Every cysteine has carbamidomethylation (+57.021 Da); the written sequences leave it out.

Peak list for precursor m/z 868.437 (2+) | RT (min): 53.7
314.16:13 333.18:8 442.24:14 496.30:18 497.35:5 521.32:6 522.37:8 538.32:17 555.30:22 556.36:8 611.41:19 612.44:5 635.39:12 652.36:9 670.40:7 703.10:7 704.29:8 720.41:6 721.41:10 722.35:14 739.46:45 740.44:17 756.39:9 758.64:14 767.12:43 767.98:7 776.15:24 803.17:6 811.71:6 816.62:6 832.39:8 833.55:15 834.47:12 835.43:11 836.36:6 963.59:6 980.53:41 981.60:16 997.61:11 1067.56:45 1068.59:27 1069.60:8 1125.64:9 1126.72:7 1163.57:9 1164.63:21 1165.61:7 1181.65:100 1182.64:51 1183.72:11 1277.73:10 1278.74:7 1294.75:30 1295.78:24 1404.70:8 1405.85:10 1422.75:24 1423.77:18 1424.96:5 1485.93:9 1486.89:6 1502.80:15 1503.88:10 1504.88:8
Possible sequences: {"NAQQINSLQQDYVSK": 0.98}
Formula: C73H118N22O27
Share of listed intensity explained: 80%
Cleavages seen: 12 of 14
From protein: Solute-binding protein family 5 domain-containing protein (mhp164, Q601N8)
Location: 201-215
Neutral mass: 1734.859 Da
Explained peaks:
314.16 13 b3
333.18 8 y3
442.24 14 b4
496.30 18 y4
497.35 5 y4 13C
521.32 6 unknown
522.37 8 unknown
538.32 17 b5-NH3
555.30 22 b5
556.36 8 b5 13C
611.41 19 y5
612.44 5 y5 13C
635.39 12 unknown
652.36 9 b6-NH3
670.40 7 unknown
703.10 7 unknown
704.29 8 unknown
720.41 6 unknown
721.41 10 y6-H2O
722.35 14 y6-NH3
739.46 45 y6
740.44 17 y6 13C
756.39 9 b7
758.64 14 unknown
767.12 43 y13-H2O++
767.98 7 unknown
776.15 24 y13++
803.17 6 unknown
811.71 6 y14++
816.62 6 unknown
832.39 8 unknown
833.55 15 unknown
834.47 12 unknown
835.43 11 unknown
836.36 6 unknown
963.59 6 y8-NH3
980.53 41 y8
981.60 16 y8 13C
997.61 11 b9
1067.56 45 y9
1068.59 27 y9 13C
1069.60 8 unknown
1125.64 9 b10
1126.72 7 b10 13C
1163.57 9 y10-H2O
1164.63 21 y10-NH3
1165.61 7 y10-NH3 13C
1181.65 100 y10
1182.64 51 y10 13C
1183.72 11 unknown
1277.73 10 y11-NH3
1278.74 7 y11-NH3 13C
1294.75 30 y11
1295.78 24 y11 13C
1404.70 8 y12-H2O
1405.85 10 unknown
1422.75 24 y12
1423.77 18 y12 13C
1424.96 5 unknown
1485.93 9 unknown
1486.89 6 unknown
1502.80 15 b13
1503.88 10 b13 13C
1504.88 8 unknown

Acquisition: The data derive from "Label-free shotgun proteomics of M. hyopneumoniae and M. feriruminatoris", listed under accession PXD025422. The study covers Mesomycoplasma hyopneumoniae 232 and Mycoplasma feriruminatoris. Recorded for this sample: strain: 232; material: cells; medium: Hayflick medium without glucose with 0.5% sodium pyruvate; time: 48 h growth. Proteolysis was carried out with trypsin. Acquired on LTQ Orbitrap Velos with CID. Fragment m/z values are accurate only to about 0.5.